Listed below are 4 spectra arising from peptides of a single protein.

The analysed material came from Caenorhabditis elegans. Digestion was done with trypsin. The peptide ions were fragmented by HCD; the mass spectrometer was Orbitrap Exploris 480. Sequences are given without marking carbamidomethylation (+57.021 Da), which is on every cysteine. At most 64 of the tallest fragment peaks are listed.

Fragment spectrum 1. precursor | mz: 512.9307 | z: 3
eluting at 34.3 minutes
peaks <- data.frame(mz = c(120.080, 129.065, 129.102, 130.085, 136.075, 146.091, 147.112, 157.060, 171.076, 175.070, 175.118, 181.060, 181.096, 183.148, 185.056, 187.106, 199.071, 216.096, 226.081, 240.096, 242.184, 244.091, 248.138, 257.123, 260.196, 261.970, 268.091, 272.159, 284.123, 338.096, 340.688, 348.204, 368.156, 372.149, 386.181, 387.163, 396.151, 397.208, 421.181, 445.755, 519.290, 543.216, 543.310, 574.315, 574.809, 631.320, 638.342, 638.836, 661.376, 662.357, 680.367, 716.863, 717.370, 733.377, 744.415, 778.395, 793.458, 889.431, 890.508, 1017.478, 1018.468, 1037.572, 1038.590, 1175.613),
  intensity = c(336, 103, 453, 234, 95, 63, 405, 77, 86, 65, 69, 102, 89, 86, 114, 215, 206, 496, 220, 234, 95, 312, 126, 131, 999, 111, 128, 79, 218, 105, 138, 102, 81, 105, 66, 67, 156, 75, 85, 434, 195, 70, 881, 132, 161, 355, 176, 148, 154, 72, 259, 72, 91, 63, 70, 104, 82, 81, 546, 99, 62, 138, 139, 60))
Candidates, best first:
* NEQQFPLHPADLK: very strong
Labelled peaks: y2 at 260.196, y5 at 543.310, y8 at 890.508, a2 at 216.096, y1-H2O at 129.102, y8++ at 445.755, y1 at 147.112, int(PLHPAD) at 631.320, imm F at 120.080, b2 at 244.091, y6 at 680.367, y1-NH3 at 130.085, b2-H2O at 226.081, int(PAD) at 284.123, y9++ at 519.290, y11-H2O++ at 638.342, y10-NH3++ at 574.809, y11-NH3++ at 638.836, y9 at 1037.572, y6++ at 340.688, y10-H2O++ at 574.315, int(QQ) at 257.123, b3 at 372.149, int(PLH) at 348.204, y2-H2O at 242.184, int(HPAD) at 421.181, y7 at 793.458, y5++ at 272.159, int(PADL) at 397.208, y6-H2O at 662.357

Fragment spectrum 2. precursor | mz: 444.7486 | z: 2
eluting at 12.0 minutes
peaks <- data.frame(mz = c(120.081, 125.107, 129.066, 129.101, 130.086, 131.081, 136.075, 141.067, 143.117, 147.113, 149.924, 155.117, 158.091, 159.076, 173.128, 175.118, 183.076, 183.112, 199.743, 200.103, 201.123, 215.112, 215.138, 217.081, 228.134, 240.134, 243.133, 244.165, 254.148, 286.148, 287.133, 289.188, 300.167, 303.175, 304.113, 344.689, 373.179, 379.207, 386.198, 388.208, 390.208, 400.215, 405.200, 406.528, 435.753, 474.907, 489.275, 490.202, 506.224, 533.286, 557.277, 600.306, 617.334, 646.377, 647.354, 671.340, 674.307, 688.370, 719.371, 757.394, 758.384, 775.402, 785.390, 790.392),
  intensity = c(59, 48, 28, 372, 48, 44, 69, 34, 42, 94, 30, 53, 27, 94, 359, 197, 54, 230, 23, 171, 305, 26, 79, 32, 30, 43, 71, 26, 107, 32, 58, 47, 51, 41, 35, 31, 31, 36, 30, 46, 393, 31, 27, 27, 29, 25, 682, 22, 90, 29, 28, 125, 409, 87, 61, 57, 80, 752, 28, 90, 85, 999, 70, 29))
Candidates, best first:
* LSAQVSQR: very strong
Labelled peaks: y7 at 775.402, y6 at 688.370, y4 at 489.275, y5 at 617.334, y3 at 390.208, a2 at 173.128, b2 at 201.123, b2-H2O at 183.112, y1 at 175.118, int(AQ) at 200.103, y5-NH3 at 600.306, b3-H2O at 254.148, int(SA) at 159.076, y7-H2O at 757.394, int(SAQ) at 287.133, y6-NH3 at 671.340, y5-H2O++ at 300.167, y7++ at 388.208, int(SA-CO) at 131.081, y2 at 303.175, y2-NH3 at 286.148, y3-NH3 at 373.179, b4 at 400.215, y6++ at 344.689, int(QV) at 228.134, y1-NH3 at 158.091, a3 at 244.165

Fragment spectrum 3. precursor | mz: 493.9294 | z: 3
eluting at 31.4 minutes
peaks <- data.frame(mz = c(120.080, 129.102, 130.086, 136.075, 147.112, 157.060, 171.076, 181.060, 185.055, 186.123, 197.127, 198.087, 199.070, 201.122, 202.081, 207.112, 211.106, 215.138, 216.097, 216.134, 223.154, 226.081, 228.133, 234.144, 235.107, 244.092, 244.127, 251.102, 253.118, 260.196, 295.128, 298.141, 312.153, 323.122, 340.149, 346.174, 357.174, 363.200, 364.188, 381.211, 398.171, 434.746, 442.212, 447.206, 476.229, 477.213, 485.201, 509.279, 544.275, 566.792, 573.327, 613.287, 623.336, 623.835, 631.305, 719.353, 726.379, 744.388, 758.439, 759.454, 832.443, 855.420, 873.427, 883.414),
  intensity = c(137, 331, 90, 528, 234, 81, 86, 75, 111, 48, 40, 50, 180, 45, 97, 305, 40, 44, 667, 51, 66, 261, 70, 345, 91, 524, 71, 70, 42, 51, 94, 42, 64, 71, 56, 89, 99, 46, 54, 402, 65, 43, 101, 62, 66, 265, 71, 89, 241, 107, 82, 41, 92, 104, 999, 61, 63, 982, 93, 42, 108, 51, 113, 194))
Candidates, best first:
* AYLDGKLDENTLK: very strong
Labelled peaks: b6-NH3 at 631.305, b7-NH3 at 744.388, int(NT) at 216.097, imm Y at 136.075, int(EN) at 244.092, b7++ at 381.211, y1-H2O at 129.102, a2 at 207.112, int(EN-H2O) at 226.081, y1 at 147.112, y7 at 832.443, y10++ at 566.792, y11++ iso1 at 623.835, y11++ at 623.336, b2 at 235.107, y1-NH3 at 130.086, y9++ at 509.279, y6 at 719.353, y2 at 260.196, int(NT-H2O) at 198.087, int(GK) at 186.123, int(TL) at 215.138, int(TL-H2O) at 197.127

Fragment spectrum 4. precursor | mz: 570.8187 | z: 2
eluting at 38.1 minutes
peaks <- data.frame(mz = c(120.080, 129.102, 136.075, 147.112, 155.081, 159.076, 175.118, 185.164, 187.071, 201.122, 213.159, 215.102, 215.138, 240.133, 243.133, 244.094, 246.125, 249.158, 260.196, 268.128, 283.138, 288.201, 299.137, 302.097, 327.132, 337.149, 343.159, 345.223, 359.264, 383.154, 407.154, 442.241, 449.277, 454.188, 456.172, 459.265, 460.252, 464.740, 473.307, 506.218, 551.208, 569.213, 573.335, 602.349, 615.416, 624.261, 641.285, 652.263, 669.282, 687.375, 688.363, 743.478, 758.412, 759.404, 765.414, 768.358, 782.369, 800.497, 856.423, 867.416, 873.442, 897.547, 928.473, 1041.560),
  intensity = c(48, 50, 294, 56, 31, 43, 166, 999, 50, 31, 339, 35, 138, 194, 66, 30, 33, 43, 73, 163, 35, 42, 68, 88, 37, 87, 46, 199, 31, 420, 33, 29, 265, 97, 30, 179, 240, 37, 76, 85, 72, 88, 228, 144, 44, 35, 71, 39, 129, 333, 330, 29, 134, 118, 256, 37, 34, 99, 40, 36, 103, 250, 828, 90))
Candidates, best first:
* VIYYENVIK: very strong
Labelled peaks: a2 at 185.164, y7 at 928.473, b2 at 213.159, imm Y at 136.075, y6 at 765.414, y5 at 602.349, y8 at 1041.560, y4 at 473.307, y2 at 260.196, y1 at 147.112, y1-H2O at 129.102, int(ENV) at 343.159, y7++ at 464.740, b6 at 782.369, int(YEN) at 407.154, y3 at 359.264, int(YYE) at 456.172

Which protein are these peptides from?
Tyrosine--tRNA ligase (yars-1, G5ED95).

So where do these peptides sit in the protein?
VIYYENVIK (105-113), LSAQVSQR (147-154), AYLDGKLDENTLK (303-315), NEQQFPLHPADLK (671-683).

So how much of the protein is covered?
Coverage by residue: 43 of 722 (6%).